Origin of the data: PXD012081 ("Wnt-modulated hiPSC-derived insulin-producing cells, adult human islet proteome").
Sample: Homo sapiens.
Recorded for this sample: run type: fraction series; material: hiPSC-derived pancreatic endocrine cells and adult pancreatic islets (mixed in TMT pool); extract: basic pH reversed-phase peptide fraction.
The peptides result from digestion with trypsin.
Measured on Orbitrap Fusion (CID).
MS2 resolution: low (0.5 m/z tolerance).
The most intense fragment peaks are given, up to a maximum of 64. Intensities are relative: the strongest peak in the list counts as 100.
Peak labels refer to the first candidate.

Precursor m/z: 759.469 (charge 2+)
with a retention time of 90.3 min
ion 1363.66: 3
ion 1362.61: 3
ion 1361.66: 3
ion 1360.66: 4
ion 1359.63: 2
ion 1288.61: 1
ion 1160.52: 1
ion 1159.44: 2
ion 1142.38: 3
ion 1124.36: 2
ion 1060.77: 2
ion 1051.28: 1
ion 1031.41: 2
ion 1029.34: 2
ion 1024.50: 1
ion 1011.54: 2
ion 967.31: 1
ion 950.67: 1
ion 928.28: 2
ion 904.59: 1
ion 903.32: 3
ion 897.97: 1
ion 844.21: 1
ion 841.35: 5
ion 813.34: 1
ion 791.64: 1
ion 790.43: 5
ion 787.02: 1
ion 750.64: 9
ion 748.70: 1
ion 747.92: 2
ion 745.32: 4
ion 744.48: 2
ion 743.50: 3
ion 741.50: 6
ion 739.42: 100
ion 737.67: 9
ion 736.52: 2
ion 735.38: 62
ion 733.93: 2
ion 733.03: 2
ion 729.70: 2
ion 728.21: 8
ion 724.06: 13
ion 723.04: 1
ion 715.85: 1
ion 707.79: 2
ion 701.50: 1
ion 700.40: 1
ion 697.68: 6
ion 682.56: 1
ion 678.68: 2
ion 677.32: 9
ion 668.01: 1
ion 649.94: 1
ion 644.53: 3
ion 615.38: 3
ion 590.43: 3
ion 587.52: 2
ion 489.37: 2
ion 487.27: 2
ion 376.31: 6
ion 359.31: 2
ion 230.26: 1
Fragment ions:
376.31,y1 +K[TMT6plex]
489.37,y2 +L
590.43,y3 +T
677.32,y4 +S
790.43,y5 +L
903.32,y6 +L
1031.41,y7 +Q
1159.44,y8 +Q
487.27,b2 +[TMT6plex]-EQ
615.38,b3 +Q
728.21,b4 +L
841.35,b5 +L
1011.54,b7-H2O
750.64,parent-H2O++
1160.52,y8 13C
Candidate peptides:
#1 [TMT6plex]-EQQLLSTLK[TMT6plex], probability 99%
Share of listed intensity explained: 19% | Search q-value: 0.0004 | Protein's organism: Homo sapiens | Measured neutral mass: 1516.923 Da | Residues the ladder does not order: none